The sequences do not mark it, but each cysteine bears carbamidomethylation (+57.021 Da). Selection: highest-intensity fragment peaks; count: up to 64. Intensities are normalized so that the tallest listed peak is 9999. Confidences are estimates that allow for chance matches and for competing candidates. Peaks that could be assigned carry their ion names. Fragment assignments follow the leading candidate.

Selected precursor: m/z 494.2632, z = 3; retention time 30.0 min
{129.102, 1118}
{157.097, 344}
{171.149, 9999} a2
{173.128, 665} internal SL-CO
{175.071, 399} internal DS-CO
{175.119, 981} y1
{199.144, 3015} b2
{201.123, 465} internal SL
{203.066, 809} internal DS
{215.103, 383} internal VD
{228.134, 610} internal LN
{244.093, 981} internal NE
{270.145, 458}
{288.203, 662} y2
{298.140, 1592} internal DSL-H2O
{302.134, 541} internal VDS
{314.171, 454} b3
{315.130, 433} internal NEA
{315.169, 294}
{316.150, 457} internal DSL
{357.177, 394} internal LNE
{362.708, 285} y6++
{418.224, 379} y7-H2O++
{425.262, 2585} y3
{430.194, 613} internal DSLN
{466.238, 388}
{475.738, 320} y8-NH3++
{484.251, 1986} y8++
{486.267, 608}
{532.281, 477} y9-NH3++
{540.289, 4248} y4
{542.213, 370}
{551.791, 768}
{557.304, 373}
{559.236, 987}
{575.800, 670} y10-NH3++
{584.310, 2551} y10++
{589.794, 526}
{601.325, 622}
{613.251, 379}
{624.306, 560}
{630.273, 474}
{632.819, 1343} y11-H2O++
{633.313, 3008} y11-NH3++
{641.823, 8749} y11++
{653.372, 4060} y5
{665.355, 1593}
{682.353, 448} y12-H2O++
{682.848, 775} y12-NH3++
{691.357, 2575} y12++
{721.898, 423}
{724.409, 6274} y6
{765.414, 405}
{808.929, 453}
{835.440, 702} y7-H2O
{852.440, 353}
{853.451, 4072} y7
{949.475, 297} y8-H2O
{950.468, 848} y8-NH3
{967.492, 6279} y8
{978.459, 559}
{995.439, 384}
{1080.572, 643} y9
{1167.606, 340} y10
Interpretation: VVDSLNEAIDHIR
Match confidence: confident
Modified residues: none
Chemical formula: C63H105N19O22
Share of listed intensity explained: 86%
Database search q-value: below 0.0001
Protein: Gamma-glutamyl phosphate reductase (proA, A0A0D8FY30)
Residues: 349-361
Species: Ferrimicrobium acidiphilum

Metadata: Species: Ferrimicrobium acidiphilum DSM 19497. Sample conditions: strain: DSM 19497; material: cells. Digested with trypsin. Recorded with HCD fragmentation (instrument: Orbitrap Fusion).